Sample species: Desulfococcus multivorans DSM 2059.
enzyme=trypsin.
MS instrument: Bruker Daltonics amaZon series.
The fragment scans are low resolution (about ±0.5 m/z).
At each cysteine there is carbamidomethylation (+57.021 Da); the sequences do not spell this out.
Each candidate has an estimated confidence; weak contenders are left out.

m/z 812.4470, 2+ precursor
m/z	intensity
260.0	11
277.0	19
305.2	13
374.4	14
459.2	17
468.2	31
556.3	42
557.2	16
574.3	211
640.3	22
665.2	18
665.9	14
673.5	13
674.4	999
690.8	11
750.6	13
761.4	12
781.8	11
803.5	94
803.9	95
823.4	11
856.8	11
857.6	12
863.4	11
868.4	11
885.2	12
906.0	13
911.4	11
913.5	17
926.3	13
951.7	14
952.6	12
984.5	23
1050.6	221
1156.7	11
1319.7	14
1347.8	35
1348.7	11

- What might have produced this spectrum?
  IYPSLPEIATAYTGK
Reliability: 0.99

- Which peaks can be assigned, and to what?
  y3 305.2
y4 468.2
b5-H2O 556.3
b5-H2O 13C 557.2
b5 574.3
y6 640.3
y13^2 674.4
p-H2O^2 803.5
b8 913.5
b9 984.5
y10 1050.6
b12 1319.7
y13 1347.8
y13 13C 1348.7